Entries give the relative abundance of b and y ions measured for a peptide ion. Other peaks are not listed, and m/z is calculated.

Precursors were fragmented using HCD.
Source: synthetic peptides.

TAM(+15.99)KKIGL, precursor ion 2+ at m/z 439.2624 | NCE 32
132.1019 26 y1+
173.0921 99 b2+
189.1234 55 y2+
279.7023 3 y5++
288.6623 2 b5++
302.2074 9 y3+
320.1275 11 b3+
345.2044 12 b6++
353.2200 93 y6++
373.7151 12 b7++
388.7386 100 y7++
430.3024 56 y4+
448.2224 5 b4+
558.3973 84 y5+
576.3174 19 b5+
689.4014 15 b6+
705.4327 61 y6+
746.4229 3 b7+
776.4698 9 y7+

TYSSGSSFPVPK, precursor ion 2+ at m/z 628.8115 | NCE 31
147.1128 12 y1+
244.1656 65 y2+
265.1183 53 b2+
343.2340 2 y3+
352.1503 9 b3+
440.2867 34 y4+
578.2877 2 y11++
587.3552 7 y5+
674.3872 8 y6+
761.4192 10 y7+
818.4407 21 y8+
905.4727 29 y9+
992.5048 100 y10+
1155.5681 2 y11+

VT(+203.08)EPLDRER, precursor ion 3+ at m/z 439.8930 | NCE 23
175.1190 28 y1+
230.6350 11 y3++
304.1616 2 y2+
393.2169 100 y6++
457.7382 43 y7++
460.2627 36 y3+
785.4265 9 y6+

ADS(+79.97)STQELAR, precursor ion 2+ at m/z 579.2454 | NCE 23
175.1190 58 y1+
187.0713 47 b2+
246.1561 100 y2+
354.0697 40 b3+
359.2401 69 y3+
441.1017 4 b4+
486.2133 26 y8++
488.2827 97 y4+
542.1494 10 b5+
543.7268 41 y9++
616.3413 98 y5+
670.2079 16 b6+
717.3890 78 y6+
799.2505 16 b7+
804.4210 48 y7+
912.3347 15 b8+
971.4194 46 y8+
983.3718 14 b9+
1086.4463 3 y9+

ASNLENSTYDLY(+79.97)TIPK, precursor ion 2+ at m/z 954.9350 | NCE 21
244.1656 100 y2+
273.1194 14 b3+
357.2496 10 y3+
386.2034 18 b4+
458.2973 12 y4+
515.2460 23 b5+
629.2889 10 b6+
701.3270 14 y5+
716.3210 7 b7+
762.3369 2 y12++
814.4110 8 y6+
817.3687 5 b8+
818.8789 9 y13++
875.9004 11 y14++
919.4164 2 y15++
929.4380 28 y7+
980.4319 5 b9+
1092.5013 27 y8+
1095.4589 4 b10+
1193.5490 20 y9+
1208.5430 6 b11+
1280.5811 23 y10+
1394.6239 34 y11+
1451.5726 6 b12+
1523.6665 16 y12+
1552.6204 4 b13+
1636.7506 1 y13+
1665.7043 15 b14+

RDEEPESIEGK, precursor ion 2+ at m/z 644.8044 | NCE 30
147.1128 24 y1+
204.1343 100 y2+
272.1353 7 b2+
314.1403 3 b5++
333.1768 46 y3+
378.6616 4 b6++
401.1779 9 b3+
422.1776 7 b7++
446.2609 9 y4+
530.2205 39 b4+
533.2930 17 y5+
543.2409 2 b9++
627.2733 5 b5+
756.3159 36 b6+
759.3883 19 y7+
843.3479 51 b7+
888.4309 4 y8+
956.4319 51 b8+
1017.4735 3 y9+
1085.4746 90 b9+
1132.5005 4 y10+
1142.4960 25 b10+

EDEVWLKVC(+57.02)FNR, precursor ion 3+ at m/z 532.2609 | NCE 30
175.1190 6 y1+
245.0768 9 b2+
289.1619 1 y2+
374.1194 6 b3+
412.2158 44 y6++
436.2303 9 y3+
468.7578 45 y7++
561.7975 100 y8++
596.2609 27 y4+
611.3317 19 y9++
675.8530 11 y10++
695.3293 45 y5+
733.3665 9 y11++
823.4243 32 y6+
936.5084 10 y7+

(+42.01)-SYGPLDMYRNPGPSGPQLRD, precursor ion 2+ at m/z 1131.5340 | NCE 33
290.1459 5 y2+
293.1132 2 b2+
350.1347 13 b3+
403.2299 5 y3+
447.1874 4 b4+
560.2715 2 b5+
628.3413 6 y5+
647.3365 2 y12++
675.2985 3 b6+
685.3628 5 y6+
728.8682 6 y13++
772.3948 2 y7+
794.3884 100 y14++
806.3389 3 b7+
851.9019 4 y15++
869.4476 8 y8+
926.4690 6 y9+
956.9703 2 y17++
985.4811 4 y18++
1023.5218 34 y10+
1065.0153 10 b19++
1067.0127 3 y19++
1125.5034 7 b9+
1137.5647 11 y11+
1239.5463 13 b10+
1393.6205 3 b12+
1577.7053 2 b14+
1634.7268 2 b15+

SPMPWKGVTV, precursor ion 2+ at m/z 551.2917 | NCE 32
118.0863 10 y1+
185.0921 47 b2+
219.1339 27 y2+
316.1326 10 b3+
393.7291 29 y7++
413.1853 2 b4+
459.2493 5 y8++
492.7522 1 b9++
503.3188 24 y5+
507.7757 4 y9++
599.2646 2 b5+
689.3981 12 y6+
727.3596 2 b6+
784.3810 6 b7+
786.4509 100 y7+
883.4495 14 b8+
917.4913 17 y8+
984.4971 4 b9+

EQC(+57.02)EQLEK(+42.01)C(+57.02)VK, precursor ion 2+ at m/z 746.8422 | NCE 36
147.1128 33 y1+
246.1812 17 y2+
258.1085 34 b2+
353.1836 11 y5++
406.2119 87 y3+
418.1391 58 b3+
576.3174 100 y4+
705.3600 90 y5+
818.4440 90 y6+
946.5026 32 y7+
1075.5452 35 y8+
1235.5759 36 y9+

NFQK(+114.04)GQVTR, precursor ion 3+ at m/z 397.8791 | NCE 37
175.1190 54 y1+
262.1186 7 b2+
276.1666 68 y2+
375.2350 73 y3+
390.1772 9 b3+
401.7301 2 y6++
503.2936 26 y4+
560.3151 100 y5+
802.4530 10 y6+

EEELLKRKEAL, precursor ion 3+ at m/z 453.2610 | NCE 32
132.1019 32 y1+
203.1390 9 y2+
259.0925 6 b2+
308.6925 3 y5++
372.7400 30 y6++
429.2820 88 y7++
460.2766 3 y4+
485.8240 74 y8++
513.8007 2 b8++
550.3453 100 y9++
578.3220 4 b9++
613.8406 43 b10++
614.8666 32 y10++
616.3777 10 y5+
744.4727 21 y6+
857.5567 13 y7+
970.6407 2 y8+

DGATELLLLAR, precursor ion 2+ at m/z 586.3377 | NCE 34
173.0557 62 b2+
175.1190 19 y1+
244.0928 35 b3+
246.1561 25 y2+
345.1405 13 b4+
359.2401 37 y3+
472.3242 69 y4+
474.1831 7 b5+
585.4083 93 y5+
587.2672 7 b6+
698.4923 100 y6+
700.3512 3 b7+
827.5349 72 y7+
928.5826 72 y8+
999.6197 5 y9+

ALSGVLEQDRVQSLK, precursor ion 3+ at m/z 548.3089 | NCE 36
147.1128 55 y1+
185.1284 70 b2+
260.1969 21 y2+
272.1605 7 b3+
329.1819 3 b4+
347.2289 29 y3+
365.7321 1 y6++
428.2504 2 b5+
475.2875 7 y4+
487.2749 13 y8++
551.7962 21 y9++
574.3559 5 y5+
608.3383 69 y10++
657.8724 15 y11++
686.3832 32 y12++
729.8992 100 y13++
786.4412 2 y14++
845.4839 15 y7+
973.5425 25 y8+
1069.5636 7 b10+
1102.5851 37 y9+
1215.6692 23 y10+
1314.7375 1 y11+